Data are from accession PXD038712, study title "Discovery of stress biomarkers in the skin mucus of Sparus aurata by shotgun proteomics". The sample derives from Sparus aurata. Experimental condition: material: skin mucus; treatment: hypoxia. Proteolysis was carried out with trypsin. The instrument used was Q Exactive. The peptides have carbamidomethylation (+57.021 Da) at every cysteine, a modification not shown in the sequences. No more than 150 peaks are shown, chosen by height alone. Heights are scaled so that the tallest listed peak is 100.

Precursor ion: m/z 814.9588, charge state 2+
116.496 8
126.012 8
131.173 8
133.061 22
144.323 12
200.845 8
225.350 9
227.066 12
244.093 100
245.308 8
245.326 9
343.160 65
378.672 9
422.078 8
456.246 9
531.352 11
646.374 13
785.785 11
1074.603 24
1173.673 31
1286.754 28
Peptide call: DQVLVTDLVDASLLK
Confidence: fairly high, 90%
Cleavages seen: 6 of 14 | Protein's organism: Sparus aurata | Measured neutral mass: 1627.903 Da | Stretches of unproven order: D1-Q2, T6-V9, A11-K15
Identified fragments: 531.352 (y5); 646.374 (y6); 1074.603 (y10); 1173.673 (y11); 1286.754 (y12); 244.093 (b2); 343.160 (b3); 456.246 (b4); 227.066 (b2-17)